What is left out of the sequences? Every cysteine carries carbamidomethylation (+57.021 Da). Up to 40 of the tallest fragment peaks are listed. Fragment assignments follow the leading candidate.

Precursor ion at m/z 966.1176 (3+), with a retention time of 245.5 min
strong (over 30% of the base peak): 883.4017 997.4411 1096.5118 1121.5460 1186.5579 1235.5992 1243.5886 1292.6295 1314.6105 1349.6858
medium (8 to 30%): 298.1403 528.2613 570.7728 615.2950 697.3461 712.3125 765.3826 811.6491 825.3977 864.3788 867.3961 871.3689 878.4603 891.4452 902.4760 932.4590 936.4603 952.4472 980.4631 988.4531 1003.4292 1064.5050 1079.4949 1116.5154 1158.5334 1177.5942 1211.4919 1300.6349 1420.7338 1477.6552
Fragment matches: 697.35 = y5; 883.40 = y7 +GE; 997.44 = y8 +N; 1096.51 = y9 +V; 1243.59 = y10 +F; 1314.61 = y11 +A; 1477.66 = y12 +Y; 825.40 = y14(2+) +TA; 1079.49 = y9-17; 298.14 = internal-PEA
Match: ATPEAPSTEIYSTAYAFVNGECDFKK, strong
Mods: only the fixed ones
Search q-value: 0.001
Protein: Family A protein (TGRH88_065700, A0A7J6JXZ2)
Location: 90-115
Taxon: Toxoplasma gondii
Stretches of unproven order: A1-S12, T13-A14, G20-E21, C22-K26

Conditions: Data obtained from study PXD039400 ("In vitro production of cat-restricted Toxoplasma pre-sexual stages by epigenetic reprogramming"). Species listed for the study: Homo sapiens and Toxoplasma gondii RH. Experimental condition: strain: RH AP2XII-1 mAID / AP2XI-2 mAID; material: infected human foreskin fibroblast cells; genotype: AP2XII-1 and AP2XI-2 conditional double knockdown (auxin-inducible degron); treatment: indole-3-acetic acid (AP2 depletion); time: 48 h; medium: DMEM with 10% fetal bovine serum. The sample was digested using trypsin. Measurements were performed with Q Exactive HF as the instrument.